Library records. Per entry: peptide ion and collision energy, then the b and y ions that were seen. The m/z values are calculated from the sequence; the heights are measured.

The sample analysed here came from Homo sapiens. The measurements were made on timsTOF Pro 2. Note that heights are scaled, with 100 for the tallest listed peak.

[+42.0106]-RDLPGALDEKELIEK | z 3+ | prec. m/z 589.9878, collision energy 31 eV
380.234 33 y(6)^2
389.239 19 y(3)
440.730 27 b(8)^2
444.755 10 y(7)^2
502.324 9 y(4)
505.251 43 b(9)^2
569.299 9 b(10)^2
581.304 10 b(5)
594.330 16 y(10)^2
631.366 22 y(5)
652.341 11 b(6)
746.904 19 b(13)^2
759.461 100 y(6)
880.452 33 b(8)
888.504 87 y(7)
1009.495 20 b(9)

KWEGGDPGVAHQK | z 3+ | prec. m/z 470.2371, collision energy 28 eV
315.182 41 b(2)
320.182 9 y(6)^2
337.151 46 b(6)^2
368.709 100 y(7)^2
412.230 32 y(3)
426.222 48 y(8)^2
444.224 45 b(3)
483.244 59 y(10)^2
483.267 78 y(4)
558.267 40 b(5)
582.336 27 y(5)
639.357 25 y(6)
673.294 70 b(6)
736.410 19 y(7)
827.368 31 b(8)
1094.522 27 y(11)

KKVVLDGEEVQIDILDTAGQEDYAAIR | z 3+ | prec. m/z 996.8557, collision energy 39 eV
359.240 45 y(3)
430.277 28 y(4)
568.418 33 b(5)
593.341 14 y(5)
597.791 13 y(11)^2
669.885 69 b(12)^2
683.445 27 b(6)
708.367 55 y(6)
837.410 29 y(7)
840.483 54 b(15)^2
897.996 54 b(16)^2
948.520 12 b(17)^2
965.469 33 y(8)
984.038 100 b(18)^2
1022.490 70 y(9)
1076.578 37 b(20)^2
1093.527 12 y(10)
1141.100 33 b(21)^2
1194.575 24 y(11)
1225.679 54 b(11)
1309.602 53 y(12)
1422.686 60 y(13)
1650.797 12 y(15)

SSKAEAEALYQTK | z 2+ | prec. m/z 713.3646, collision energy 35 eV
248.160 57 y(2)
303.166 44 b(3)
374.203 69 b(4)
376.219 82 y(3)
503.246 59 b(5)
539.282 100 y(4)
574.283 37 b(6)
652.366 93 y(5)
703.326 27 b(7)
723.404 36 y(6)
774.363 44 b(8)
852.446 16 y(7)
887.447 51 b(9)
923.483 65 y(8)
1050.510 18 b(10)
1052.526 51 y(9)
1123.563 41 y(10)
1178.569 23 b(11)
1251.658 6 y(11)
1279.616 7 b(12)

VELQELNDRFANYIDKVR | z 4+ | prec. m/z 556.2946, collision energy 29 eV
229.118 100 b(2)
402.282 31 y(3)
517.309 15 y(4)
563.306 36 y(9)^2
630.393 28 y(5)
641.357 67 y(10)^2
698.870 91 y(11)^2
755.892 57 y(12)^2
793.457 15 y(6)
812.434 64 y(13)^2
876.955 52 y(14)^2
940.984 87 y(15)^2

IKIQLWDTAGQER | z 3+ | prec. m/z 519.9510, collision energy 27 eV
304.162 27 y(2)
355.270 33 b(3)
432.220 22 y(3)
449.263 5 b(7)^2
483.329 31 b(4)
489.242 100 y(4)
560.279 36 y(5)
596.413 21 b(5)
661.326 68 y(6)
722.881 30 y(12)^2
776.353 76 y(7)
782.492 20 b(6)
897.519 6 b(7)
962.433 24 y(8)
998.567 27 b(8)

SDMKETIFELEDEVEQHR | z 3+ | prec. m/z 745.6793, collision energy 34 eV
312.178 73 y(2)
334.107 37 b(3)
334.677 8 y(5)^2
346.650 10 b(6)^2
399.199 100 y(6)^2
440.236 24 y(3)
456.712 31 y(7)^2
476.726 35 b(8)^2
521.233 20 y(8)^2
541.247 58 b(9)^2
569.279 82 y(4)
577.775 35 y(9)^2
591.244 38 b(5)
597.789 35 b(10)^2
642.297 58 y(10)^2
668.347 23 y(5)
692.292 17 b(6)
715.831 35 y(11)^2
772.373 18 y(12)^2
797.390 10 y(6)
805.376 48 b(7)
822.897 44 y(13)^2
887.418 57 y(14)^2
912.417 50 y(7)
951.466 20 y(15)^2
952.444 80 b(8)
962.430 27 b(16)^2
1016.986 9 y(16)^2
1030.959 8 b(17)^2
1041.460 53 y(8)
1081.487 53 b(9)
1154.544 53 y(9)
1194.571 8 b(10)
1430.655 8 y(11)
1567.683 8 b(13)
1666.752 8 b(14)

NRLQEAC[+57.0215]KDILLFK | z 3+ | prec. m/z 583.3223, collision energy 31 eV
294.181 49 y(2)
384.235 64 b(3)
512.294 36 b(4)
520.349 100 y(4)
554.315 64 y(9)^2
558.267 39 b(9)^2
614.809 71 b(10)^2
633.433 93 y(5)
641.337 56 b(5)
671.351 44 b(11)^2
712.374 18 b(6)
727.893 46 b(12)^2
748.460 52 y(6)
872.404 25 b(7)
876.555 43 y(7)
1000.499 34 b(8)
1115.526 16 b(9)
1228.610 16 b(10)

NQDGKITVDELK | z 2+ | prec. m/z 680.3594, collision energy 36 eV
243.109 82 b(2)
260.197 22 y(2)
389.239 55 y(3)
415.157 22 b(4)
504.266 58 y(4)
543.252 67 b(5)
656.336 22 b(6)
704.383 100 y(6)
757.384 89 b(7)
817.467 40 y(7)
945.562 18 y(8)
971.479 38 b(9)
1002.583 85 y(9)
1117.610 76 y(10)
1213.606 18 b(11)

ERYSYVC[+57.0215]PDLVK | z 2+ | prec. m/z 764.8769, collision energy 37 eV
246.181 70 y(2)
359.265 100 y(3)
536.246 22 b(4)
571.345 18 y(5)
699.310 65 b(5)
731.376 58 y(6)
798.378 55 b(6)
830.444 38 y(7)
958.409 58 b(7)
1055.462 85 b(8)
1170.488 93 b(9)
1243.603 17 y(10)
1283.573 62 b(10)
1382.641 73 b(11)

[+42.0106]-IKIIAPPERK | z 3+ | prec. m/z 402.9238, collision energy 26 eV
265.158 52 y(4)^2
284.197 69 b(2)
303.214 32 y(2)
313.685 37 y(5)^2
349.203 36 y(6)^2
397.281 86 b(3)
432.257 20 y(3)
510.365 18 b(4)
529.309 100 y(4)
581.402 8 b(5)
626.362 57 y(5)
697.399 70 y(6)
810.483 37 y(7)
923.567 8 y(8)

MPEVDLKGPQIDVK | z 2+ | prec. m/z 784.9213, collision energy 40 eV
229.101 49 b(2)
246.181 59 y(2)
358.143 38 b(3)
361.208 48 y(3)
457.212 26 b(4)
474.292 41 y(4)
572.238 53 b(5)
685.323 45 b(6)
756.425 100 y(7)
813.417 9 b(7)
870.439 27 b(8)
884.520 57 y(8)
967.492 8 b(9)
997.604 17 y(9)
1112.631 8 y(10)
1323.661 25 b(12)
1340.742 11 y(12)
1422.730 18 b(13)
1437.795 19 y(13)

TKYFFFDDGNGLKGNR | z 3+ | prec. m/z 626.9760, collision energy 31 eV
346.183 27 y(3)
393.213 36 b(3)
408.228 27 y(8)^2
465.741 19 y(9)^2
474.278 38 y(4)
523.255 100 y(10)^2
596.789 33 y(11)^2
644.384 65 y(6)
670.323 47 y(12)^2
703.325 12 b(12)^2
758.427 64 y(7)
815.448 27 y(8)
930.475 37 y(9)
1045.502 11 y(10)
1192.571 20 y(11)
1339.639 54 y(12)

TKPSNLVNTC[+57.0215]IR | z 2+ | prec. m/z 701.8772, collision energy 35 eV
448.234 29 y(3)
528.278 29 b(5)
549.281 45 y(4)
641.362 12 b(6)
663.324 34 y(5)
762.393 35 y(6)
875.477 27 y(7)
989.520 37 y(8)
1076.552 9 y(9)
1173.604 100 y(10)